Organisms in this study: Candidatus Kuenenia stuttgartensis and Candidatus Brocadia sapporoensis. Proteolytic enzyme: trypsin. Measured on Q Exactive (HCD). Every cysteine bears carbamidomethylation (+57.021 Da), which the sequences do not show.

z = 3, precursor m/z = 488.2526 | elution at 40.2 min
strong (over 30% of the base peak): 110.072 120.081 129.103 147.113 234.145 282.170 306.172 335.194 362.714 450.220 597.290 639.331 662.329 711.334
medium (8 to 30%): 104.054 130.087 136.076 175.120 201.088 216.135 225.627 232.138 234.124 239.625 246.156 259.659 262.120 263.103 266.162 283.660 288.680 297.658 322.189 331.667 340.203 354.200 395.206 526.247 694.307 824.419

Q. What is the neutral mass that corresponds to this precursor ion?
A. From (m/z − 1.00728) × 3 we get 1461.736 Da.

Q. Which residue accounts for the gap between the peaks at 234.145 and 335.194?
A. The distance between the peaks is 101.049, which fits the residue mass of threonine (T), 101.048.

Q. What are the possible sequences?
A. HKEMLLNFDTSK, confident, 99%

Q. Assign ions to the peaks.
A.
110.072 Imm-H
129.103 y1-H2O
335.194 y3
711.334 y6
120.081 Imm-F
147.113 y1
450.220 y4
597.290 y5
234.145 y2
639.331 b5
130.087 y1-NH3
266.162 b2
262.120 internal NF
694.307 y6-NH3
824.419 y7
234.124 internal NF-CO
104.054 Imm-M
216.135 y2-H2O
526.247 b4
263.103 internal FD
395.206 b3

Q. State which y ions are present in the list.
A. y1, y2, y3, y4, y5, y6 and y7.